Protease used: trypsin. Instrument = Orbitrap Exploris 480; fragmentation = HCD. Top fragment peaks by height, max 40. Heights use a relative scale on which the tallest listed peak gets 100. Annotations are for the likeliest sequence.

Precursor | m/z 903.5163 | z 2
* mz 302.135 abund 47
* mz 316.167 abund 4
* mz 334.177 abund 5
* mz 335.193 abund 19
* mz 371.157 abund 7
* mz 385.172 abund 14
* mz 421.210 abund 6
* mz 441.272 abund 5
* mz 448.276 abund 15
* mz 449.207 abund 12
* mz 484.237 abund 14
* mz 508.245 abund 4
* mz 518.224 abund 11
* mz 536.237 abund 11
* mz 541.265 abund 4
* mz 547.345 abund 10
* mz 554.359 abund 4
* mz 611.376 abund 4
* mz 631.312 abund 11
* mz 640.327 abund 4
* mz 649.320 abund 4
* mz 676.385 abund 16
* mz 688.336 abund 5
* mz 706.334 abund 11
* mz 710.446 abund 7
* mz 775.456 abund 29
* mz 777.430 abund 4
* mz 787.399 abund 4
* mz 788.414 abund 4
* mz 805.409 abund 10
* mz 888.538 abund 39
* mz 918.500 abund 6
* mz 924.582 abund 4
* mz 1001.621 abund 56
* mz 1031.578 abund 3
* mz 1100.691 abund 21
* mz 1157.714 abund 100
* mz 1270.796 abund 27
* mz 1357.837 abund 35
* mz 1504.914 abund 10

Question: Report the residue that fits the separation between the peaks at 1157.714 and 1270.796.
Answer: The spacing of 113.082 matches leucine or isoleucine (L/I), whose residue mass is 113.084.

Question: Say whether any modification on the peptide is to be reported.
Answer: Negative.

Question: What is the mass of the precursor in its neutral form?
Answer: M = (m/z − 1.00728) × 2 = 1805.018 Da.

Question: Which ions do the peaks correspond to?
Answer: 302.135 (b3); 316.167 (int. VFS-H2O); 334.177 (int. VFS); 335.193 (y3); 421.210 (a4); 441.272 (int. LVEV); 448.276 (y4); 449.207 (b4); 518.224 (b5-H2O); 536.237 (b5); 547.345 (y5); 631.312 (b6-H2O); 649.320 (b6); 676.385 (y6); 688.336 (b7-H2O); 706.334 (b7); 775.456 (y7); 787.399 (b8-H2O); 805.409 (b8); 888.538 (y8); 918.500 (b9); 1001.621 (y9); 1031.578 (b10); 1100.691 (y10); 1157.714 (y11); 1270.796 (y12); 1357.837 (y13); 1504.914 (y14)

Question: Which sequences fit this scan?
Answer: SDVFSLGVLLVEVLTSK
Probability correct: 99%
Other candidates: none in contention

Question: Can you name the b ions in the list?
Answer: b3, b4, b5, b6, b7, b8, b9 and b10.

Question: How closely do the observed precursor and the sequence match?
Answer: The calculated value is m/z 903.5166, and the resulting error is -0.3 ppm.

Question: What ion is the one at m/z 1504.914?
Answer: The signal at m/z 1504.914 corresponds to y14, namely the last 14 residues (FSLGVLLVEVLTSK), charge 1+.

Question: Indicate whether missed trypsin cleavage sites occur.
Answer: Zero.